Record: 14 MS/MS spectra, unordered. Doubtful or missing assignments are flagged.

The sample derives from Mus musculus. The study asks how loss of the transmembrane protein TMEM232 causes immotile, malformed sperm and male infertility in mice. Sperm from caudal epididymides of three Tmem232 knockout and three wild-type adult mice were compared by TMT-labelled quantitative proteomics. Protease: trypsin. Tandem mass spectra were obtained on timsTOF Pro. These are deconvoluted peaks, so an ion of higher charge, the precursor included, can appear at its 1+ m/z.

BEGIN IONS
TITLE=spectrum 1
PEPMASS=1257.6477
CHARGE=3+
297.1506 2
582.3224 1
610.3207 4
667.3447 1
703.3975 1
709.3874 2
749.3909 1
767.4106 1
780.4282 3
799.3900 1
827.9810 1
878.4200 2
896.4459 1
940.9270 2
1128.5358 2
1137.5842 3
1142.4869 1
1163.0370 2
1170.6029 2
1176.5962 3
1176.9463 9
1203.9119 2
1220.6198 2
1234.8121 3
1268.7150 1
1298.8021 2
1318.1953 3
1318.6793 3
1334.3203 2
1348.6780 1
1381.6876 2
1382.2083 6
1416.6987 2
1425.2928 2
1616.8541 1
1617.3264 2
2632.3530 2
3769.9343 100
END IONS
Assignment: IEPAQAVAEVEPLPEDYYTRPVN[Deamidated]LTEVTTLQQR
ID confidence: speculative, 25%
Fragment matches:
610.3207  b6
709.3874  b7
780.4282  b8
1137.5842  b11
1176.5962  b21-NH3²⁺
1348.6780  b24²⁺
1382.2083  y23²⁺
1616.8541  y28²⁺

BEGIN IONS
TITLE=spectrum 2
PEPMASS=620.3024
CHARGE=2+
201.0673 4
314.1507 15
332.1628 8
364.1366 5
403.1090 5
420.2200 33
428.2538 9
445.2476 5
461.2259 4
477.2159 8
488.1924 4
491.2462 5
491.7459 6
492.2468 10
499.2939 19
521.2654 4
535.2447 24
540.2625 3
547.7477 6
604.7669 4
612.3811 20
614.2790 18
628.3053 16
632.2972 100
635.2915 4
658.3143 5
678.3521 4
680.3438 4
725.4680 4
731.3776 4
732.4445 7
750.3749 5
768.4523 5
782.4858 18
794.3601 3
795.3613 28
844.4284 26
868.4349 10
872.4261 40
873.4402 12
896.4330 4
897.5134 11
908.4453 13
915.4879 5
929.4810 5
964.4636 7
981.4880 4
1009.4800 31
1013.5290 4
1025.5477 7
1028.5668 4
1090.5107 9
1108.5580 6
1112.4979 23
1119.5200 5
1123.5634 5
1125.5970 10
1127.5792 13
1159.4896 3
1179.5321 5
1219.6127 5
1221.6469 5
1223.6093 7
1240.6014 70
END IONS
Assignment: MSLLYPN[Deamidated]STGR
ID confidence: firm, 99%
Fragment matches:
201.0673  b2-H2O
314.1507  b3-H2O
332.1628  b3
420.2200  y4
445.2476  b4
535.2447  y5
632.2972  y6
795.3613  y7
908.4453  y8
1108.5580  y10

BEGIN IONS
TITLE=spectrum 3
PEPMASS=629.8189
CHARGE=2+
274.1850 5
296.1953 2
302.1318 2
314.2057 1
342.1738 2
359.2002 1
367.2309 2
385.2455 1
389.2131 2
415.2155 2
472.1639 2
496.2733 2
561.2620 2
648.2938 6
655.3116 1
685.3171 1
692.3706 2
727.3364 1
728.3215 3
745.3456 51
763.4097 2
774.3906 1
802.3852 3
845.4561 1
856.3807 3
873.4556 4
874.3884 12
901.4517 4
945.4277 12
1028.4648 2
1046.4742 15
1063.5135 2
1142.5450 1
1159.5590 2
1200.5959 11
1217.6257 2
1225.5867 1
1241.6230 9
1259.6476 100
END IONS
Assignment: VLTAEPSGDDVR
ID confidence: firm, 99%
Fragment matches:
274.1850  y2
296.1953  b3-H2O
302.1318  int. TAE
314.2057  b3
367.2309  b4-H2O
385.2455  b4
389.2131  y3
415.2155  int. LTAE
472.1639  int. PSGDD
496.2733  b5-H2O
561.2620  y5
648.2938  y6
727.3364  y7-H2O
728.3215  y7-NH3
745.3456  y7
856.3807  y8-H2O
874.3884  y8
945.4277  y9
1028.4648  y10-H2O
1046.4742  y10
1159.5590  y11

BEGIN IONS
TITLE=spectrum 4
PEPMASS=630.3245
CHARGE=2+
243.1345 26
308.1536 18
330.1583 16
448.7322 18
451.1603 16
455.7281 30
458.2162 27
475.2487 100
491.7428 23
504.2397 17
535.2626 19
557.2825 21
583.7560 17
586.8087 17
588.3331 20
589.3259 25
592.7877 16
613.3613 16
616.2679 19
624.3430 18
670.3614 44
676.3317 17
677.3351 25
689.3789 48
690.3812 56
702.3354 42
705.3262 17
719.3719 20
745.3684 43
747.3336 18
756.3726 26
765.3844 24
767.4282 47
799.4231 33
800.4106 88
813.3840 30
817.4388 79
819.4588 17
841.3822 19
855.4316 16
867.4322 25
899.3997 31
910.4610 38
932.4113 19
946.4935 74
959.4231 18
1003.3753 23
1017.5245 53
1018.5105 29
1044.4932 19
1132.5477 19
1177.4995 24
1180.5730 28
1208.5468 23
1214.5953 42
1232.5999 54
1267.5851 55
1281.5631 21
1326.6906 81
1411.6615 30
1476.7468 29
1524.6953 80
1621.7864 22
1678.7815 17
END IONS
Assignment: ELAEQTLNN[Deamidated]VK
ID confidence: tentative, 50%
Other candidates: ELAEQTLN[Deamidated]NVK, tentative, 45%
Fragment matches (top candidate):
243.1345  b2
458.2162  y4-NH3
475.2487  y4
557.2825  y10-NH3²⁺
588.3331  y5
689.3789  y6
799.4231  y7-H2O
800.4106  y7-NH3
817.4388  y7
946.4935  y8
1017.5245  y9

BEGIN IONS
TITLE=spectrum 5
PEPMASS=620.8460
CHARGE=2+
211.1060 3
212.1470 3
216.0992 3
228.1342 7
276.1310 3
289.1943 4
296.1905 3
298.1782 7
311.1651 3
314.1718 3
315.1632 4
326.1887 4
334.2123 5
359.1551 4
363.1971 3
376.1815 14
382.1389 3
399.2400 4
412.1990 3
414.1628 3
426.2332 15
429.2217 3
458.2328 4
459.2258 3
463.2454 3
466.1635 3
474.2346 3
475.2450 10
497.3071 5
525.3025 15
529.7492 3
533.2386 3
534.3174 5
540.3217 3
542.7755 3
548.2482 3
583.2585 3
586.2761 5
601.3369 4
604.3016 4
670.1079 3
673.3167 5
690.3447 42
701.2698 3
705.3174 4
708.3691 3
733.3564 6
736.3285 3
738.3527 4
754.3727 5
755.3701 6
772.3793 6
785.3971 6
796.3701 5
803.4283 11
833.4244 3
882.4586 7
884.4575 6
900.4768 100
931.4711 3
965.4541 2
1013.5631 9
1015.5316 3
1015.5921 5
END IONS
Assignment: LNIPISQVNN[Deamidated]K
ID confidence: fair, 80%
Other candidates: LNIPISQVN[Deamidated]NK, speculative, 20%
Fragment matches (top candidate):
211.1060  b2-NH3
216.0992  int. SQ
228.1342  b2
298.1782  int. PIS
359.1551  y3-NH3
376.1815  y3
426.2332  int. PISQ
458.2328  y4-NH3
475.2450  y4
525.3025  int. PISQV
586.2761  y5-NH3
673.3167  y6-NH3
690.3447  y6
803.4283  y7
882.4586  y8-H2O
900.4768  y8
1013.5631  y9

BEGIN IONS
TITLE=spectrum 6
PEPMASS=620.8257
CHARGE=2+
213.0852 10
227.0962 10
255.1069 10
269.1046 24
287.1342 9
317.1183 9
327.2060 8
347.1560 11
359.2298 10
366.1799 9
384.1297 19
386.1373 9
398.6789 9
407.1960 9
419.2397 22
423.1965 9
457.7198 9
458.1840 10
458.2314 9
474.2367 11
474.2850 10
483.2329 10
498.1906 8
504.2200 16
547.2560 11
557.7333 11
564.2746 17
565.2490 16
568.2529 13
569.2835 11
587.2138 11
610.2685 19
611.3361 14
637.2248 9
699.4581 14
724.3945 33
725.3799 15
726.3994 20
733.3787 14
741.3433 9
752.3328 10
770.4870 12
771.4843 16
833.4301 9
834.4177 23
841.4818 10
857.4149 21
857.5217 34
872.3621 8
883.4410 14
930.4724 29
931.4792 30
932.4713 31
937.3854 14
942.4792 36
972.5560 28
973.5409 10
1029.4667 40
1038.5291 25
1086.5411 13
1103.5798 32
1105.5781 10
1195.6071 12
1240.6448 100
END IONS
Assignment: HMN[Deamidated]SAGVLAALR
ID confidence: fair, 80%
Fragment matches:
269.1046  b2
384.1297  b3
699.4581  y7
770.4870  y8
857.5217  y9
972.5560  y10
1086.5411  y11-NH3
1103.5798  y11
1240.6448  precursor

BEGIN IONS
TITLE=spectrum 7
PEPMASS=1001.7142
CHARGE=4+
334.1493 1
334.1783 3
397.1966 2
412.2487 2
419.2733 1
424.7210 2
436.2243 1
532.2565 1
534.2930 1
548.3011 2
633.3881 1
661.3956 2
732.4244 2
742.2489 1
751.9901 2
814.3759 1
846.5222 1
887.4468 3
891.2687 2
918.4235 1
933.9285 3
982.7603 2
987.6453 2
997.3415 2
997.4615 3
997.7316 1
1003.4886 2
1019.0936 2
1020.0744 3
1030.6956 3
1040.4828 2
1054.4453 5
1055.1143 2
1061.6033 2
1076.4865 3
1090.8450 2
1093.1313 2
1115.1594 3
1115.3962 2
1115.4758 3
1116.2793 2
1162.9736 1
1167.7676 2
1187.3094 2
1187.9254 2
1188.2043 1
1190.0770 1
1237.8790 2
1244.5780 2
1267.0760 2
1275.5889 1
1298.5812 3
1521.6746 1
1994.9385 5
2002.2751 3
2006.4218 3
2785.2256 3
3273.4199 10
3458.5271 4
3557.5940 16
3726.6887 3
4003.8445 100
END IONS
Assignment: LYGITIALSQC[Carbamidomethyl]PQGHNYC[Carbamidomethyl]SVNN[Deamidated]GGC[Carbamidomethyl]THLC[Carbamidomethyl]LPTPGSR
ID confidence: tentative, 55%
Fragment matches:
334.1783  b3
661.3956  b6
732.4244  b7
814.3759  y15²⁺
887.4468  y8
918.4235  y33⁴⁺
997.4615  precursor-NH3⁴⁺
1115.1594  y30³⁺
3557.5940  y32
4003.8445  precursor

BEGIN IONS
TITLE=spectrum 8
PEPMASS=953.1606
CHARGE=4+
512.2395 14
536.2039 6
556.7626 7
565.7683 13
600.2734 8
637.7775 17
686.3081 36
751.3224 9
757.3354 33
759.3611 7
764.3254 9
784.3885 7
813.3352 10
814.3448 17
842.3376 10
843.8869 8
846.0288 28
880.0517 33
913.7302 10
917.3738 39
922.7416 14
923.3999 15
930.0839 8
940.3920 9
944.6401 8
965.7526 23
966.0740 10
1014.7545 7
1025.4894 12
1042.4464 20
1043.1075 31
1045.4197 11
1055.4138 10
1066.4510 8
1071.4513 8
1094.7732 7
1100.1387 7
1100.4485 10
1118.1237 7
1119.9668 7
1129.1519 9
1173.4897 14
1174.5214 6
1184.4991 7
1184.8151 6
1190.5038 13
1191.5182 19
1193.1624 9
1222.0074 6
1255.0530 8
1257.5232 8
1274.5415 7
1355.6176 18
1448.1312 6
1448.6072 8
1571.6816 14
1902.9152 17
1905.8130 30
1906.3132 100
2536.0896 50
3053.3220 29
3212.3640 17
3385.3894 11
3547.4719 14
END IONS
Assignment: PHHFHLSASNPEGC[Carbamidomethyl]LPC[Carbamidomethyl]FC[Carbamidomethyl]MGVTQQC[Carbamidomethyl]ASSSYSR
ID confidence: good, 90%
Fragment matches:
512.2395  y4
637.7775  y11²⁺
686.3081  y6
757.3354  y7
846.0288  b22³⁺
917.3738  y8
1045.4197  y9
1100.1387  b29³⁺
1119.9668  y19²⁺
1129.1519  b30³⁺
1173.4897  y10
1190.5038  b20²⁺
1257.5232  y11-NH3
1274.5415  y11
1355.6176  y12-H2O
1571.6816  b14
2536.0896  b22
3053.3220  b26
3385.3894  b30

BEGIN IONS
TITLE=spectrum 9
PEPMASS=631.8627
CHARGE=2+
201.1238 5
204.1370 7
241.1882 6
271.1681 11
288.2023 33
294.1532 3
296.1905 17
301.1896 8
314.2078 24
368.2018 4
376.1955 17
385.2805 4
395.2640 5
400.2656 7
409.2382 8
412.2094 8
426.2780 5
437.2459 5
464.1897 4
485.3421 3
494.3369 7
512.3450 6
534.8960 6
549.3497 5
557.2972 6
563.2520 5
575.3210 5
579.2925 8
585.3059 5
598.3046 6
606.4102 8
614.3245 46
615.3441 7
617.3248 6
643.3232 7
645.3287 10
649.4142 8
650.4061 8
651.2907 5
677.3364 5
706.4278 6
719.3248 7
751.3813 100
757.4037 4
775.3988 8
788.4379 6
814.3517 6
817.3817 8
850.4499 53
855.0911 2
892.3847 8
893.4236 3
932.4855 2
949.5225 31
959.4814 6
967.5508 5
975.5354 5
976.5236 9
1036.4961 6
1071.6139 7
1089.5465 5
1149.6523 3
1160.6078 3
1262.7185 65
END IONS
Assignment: LSLVVHGPGDIR
ID confidence: firm, 99%
Fragment matches:
201.1238  b2
288.2023  y2
314.2078  b3
376.1955  y7²⁺
395.2640  b4-H2O
494.3369  b5-H2O
512.3450  b5
557.2972  y5
575.3210  y11²⁺
614.3245  y6
649.4142  b6
706.4278  b7
751.3813  y7
850.4499  y8
932.4855  y9-NH3
949.5225  y9
975.5354  b10
1149.6523  y11
1262.7185  precursor

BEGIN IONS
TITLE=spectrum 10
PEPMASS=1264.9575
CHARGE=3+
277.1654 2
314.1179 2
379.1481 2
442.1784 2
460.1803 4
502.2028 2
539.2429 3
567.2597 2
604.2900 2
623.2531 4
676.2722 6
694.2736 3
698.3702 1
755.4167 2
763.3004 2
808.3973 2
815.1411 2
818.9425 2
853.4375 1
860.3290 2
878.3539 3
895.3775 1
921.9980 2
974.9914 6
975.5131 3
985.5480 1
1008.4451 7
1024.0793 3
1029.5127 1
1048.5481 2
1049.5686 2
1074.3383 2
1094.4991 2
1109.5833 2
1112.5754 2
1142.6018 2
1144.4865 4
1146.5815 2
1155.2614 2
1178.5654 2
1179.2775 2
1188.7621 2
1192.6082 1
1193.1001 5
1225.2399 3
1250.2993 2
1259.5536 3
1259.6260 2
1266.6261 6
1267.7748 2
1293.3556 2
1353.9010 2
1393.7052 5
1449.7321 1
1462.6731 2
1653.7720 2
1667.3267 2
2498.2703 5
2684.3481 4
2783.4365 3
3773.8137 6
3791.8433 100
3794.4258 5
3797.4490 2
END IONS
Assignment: EMAQYASNITSVLC[Carbamidomethyl]Q[Deamidated]FPSQQIANILDSHAATLNR
ID confidence: speculative, 35%
Other candidates: EMAQYASNITSVLC[Carbamidomethyl]QFPSQ[Deamidated]QIANILDSHAATLNR, speculative, 25%; EMAQYASNITSVLC[Carbamidomethyl]QFPSQQIANILDSHAATLNR with an M+1 precursor, speculative, 15%
Fragment matches (top candidate):
314.1179  b3-H2O
442.1784  b4-H2O
460.1803  b4
623.2531  b5
676.2722  b6-H2O
694.2736  b6
698.3702  y13²⁺
763.3004  b7-H2O
818.9425  y15²⁺
895.3775  b8
1008.4451  b9
1048.5481  y19²⁺
1193.1001  y21²⁺
1449.7321  y26²⁺
1667.3267  y30²⁺
2498.2703  y22
2684.3481  y24

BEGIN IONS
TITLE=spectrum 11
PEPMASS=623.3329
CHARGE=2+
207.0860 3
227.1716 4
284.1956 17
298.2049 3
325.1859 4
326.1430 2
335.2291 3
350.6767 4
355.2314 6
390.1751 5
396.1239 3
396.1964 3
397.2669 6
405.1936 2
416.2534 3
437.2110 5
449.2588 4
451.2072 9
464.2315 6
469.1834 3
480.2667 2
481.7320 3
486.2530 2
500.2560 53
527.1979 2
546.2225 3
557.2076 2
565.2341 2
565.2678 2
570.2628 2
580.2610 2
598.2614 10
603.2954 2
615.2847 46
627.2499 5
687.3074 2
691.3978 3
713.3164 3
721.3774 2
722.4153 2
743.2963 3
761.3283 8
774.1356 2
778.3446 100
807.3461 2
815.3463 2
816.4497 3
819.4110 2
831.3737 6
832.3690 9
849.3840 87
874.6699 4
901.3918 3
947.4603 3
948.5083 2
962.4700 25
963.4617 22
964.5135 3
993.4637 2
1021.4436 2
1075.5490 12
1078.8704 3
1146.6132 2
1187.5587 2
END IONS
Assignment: VAILAYN[Deamidated]SHTR
ID confidence: firm, 99%
Fragment matches:
284.1956  b3
326.1430  int. SHT
396.1964  y3-NH3
481.7320  y8²⁺
500.2560  y4
598.2614  y5-NH3
615.2847  y5
778.3446  y6
831.3737  y7-H2O
849.3840  y7
962.4700  y8
1075.5490  y9

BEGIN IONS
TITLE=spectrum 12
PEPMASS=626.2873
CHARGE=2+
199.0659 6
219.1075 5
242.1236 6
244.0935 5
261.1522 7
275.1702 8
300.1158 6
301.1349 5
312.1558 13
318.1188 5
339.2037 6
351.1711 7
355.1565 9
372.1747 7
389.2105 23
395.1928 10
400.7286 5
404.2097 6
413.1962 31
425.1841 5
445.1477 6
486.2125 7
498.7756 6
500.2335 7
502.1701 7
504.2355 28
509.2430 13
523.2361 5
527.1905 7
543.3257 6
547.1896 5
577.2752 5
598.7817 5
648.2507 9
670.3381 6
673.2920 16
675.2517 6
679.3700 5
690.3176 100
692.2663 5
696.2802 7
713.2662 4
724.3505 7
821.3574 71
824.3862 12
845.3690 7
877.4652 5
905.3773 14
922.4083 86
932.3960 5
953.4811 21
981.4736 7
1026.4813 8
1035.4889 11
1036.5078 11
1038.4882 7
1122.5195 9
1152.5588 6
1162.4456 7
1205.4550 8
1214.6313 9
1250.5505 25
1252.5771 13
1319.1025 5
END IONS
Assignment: ESLTMWN[Deamidated]NQK
ID confidence: good, 85%
Other candidates: ESLTMWNN[Deamidated]QK, speculative, 10%
Fragment matches (top candidate):
275.1702  y2
312.1558  b3-H2O
389.2105  y3
504.2355  y4
509.2430  y8-H2O²⁺
673.2920  y5-NH3
690.3176  y5
821.3574  y6
905.3773  y7-NH3
922.4083  y7
1035.4889  y8
1122.5195  y9

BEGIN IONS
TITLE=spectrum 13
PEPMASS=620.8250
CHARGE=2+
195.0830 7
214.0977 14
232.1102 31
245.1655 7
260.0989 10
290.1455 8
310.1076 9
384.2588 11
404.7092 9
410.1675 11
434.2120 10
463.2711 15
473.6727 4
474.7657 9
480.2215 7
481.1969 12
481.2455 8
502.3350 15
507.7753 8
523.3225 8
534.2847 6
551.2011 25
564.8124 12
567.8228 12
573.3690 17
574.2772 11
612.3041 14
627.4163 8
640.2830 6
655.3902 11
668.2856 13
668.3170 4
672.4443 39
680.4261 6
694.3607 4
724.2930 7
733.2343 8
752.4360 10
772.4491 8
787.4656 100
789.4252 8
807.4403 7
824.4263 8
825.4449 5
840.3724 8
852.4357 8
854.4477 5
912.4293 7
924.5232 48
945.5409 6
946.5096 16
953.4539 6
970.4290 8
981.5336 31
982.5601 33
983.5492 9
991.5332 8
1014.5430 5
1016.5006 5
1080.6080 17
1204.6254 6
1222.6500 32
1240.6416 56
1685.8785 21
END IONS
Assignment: C[Carbamidomethyl]VGHDVATLLR
ID confidence: firm, 99%
Fragment matches:
232.1102  a2
384.2588  y3-NH3
502.3350  y4
551.2011  b5-H2O
573.3690  y5
612.3041  precursor-NH3²⁺
640.2830  a6
668.2856  b6
672.4443  y6
787.4656  y7
840.3724  b8
924.5232  y8
953.4539  b9
981.5336  y9
1080.6080  y10
1240.6416  precursor

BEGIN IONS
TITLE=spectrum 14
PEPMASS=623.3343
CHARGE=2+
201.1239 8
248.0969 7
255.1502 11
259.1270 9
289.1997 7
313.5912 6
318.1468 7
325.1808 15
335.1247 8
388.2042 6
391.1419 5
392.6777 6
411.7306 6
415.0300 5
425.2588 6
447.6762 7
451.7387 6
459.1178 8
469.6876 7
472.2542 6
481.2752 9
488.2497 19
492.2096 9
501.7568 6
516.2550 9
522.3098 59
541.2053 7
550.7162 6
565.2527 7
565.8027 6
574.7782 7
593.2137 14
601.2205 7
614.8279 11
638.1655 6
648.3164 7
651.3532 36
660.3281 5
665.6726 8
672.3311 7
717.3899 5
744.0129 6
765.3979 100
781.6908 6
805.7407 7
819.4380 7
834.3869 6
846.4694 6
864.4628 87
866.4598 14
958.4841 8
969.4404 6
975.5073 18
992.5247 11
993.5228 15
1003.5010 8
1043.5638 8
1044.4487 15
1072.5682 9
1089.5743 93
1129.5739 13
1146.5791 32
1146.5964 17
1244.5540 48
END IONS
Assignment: VGPQVNEPHIR
ID confidence: firm, 99%
Fragment matches:
425.2588  y3
481.2752  b5
488.2497  y8-NH3²⁺
522.3098  y4
614.8279  precursor-NH3²⁺
651.3532  y5
765.3979  y6
864.4628  y7
975.5073  y8-NH3
992.5247  y8
1089.5743  y9
1129.5739  y10-NH3
1146.5964  y10